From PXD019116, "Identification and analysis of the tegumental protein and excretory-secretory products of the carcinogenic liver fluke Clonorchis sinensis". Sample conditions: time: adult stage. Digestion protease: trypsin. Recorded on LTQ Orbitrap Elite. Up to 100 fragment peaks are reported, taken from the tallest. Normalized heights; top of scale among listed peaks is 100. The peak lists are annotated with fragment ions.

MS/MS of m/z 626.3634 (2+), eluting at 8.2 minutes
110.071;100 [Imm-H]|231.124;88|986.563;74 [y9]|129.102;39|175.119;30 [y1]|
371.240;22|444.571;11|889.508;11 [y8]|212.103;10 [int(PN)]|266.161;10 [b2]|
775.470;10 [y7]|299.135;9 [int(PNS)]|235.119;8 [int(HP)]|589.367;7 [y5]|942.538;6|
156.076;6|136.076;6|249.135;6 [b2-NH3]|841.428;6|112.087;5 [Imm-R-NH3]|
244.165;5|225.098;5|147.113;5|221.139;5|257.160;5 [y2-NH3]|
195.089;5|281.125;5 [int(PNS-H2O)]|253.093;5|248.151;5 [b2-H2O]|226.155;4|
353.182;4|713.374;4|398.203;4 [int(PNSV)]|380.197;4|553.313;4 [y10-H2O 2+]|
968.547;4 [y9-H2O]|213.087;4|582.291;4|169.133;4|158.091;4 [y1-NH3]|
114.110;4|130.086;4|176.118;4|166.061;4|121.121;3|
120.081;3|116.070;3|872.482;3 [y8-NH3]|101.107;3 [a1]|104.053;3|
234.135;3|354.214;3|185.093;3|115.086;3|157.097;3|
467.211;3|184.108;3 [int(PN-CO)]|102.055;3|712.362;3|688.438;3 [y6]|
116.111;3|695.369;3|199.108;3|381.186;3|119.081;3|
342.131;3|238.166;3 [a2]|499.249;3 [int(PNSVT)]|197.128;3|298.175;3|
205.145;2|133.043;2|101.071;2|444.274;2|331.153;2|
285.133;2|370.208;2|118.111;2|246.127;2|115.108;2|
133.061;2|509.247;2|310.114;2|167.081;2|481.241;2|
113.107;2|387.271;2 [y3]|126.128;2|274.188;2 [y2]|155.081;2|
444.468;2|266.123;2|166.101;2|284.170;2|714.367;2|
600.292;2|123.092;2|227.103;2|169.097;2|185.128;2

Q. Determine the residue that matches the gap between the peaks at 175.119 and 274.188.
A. The interval measures 99.069 and matches valine (V), residue mass 99.068.

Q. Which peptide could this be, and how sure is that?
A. KHPNSVTTIVR
Reliability: near certain, 99%

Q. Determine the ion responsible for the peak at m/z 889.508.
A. The ion observed at m/z 889.508 is y8. It represents the last 8 residues (NSVTTIVR), charge 1+.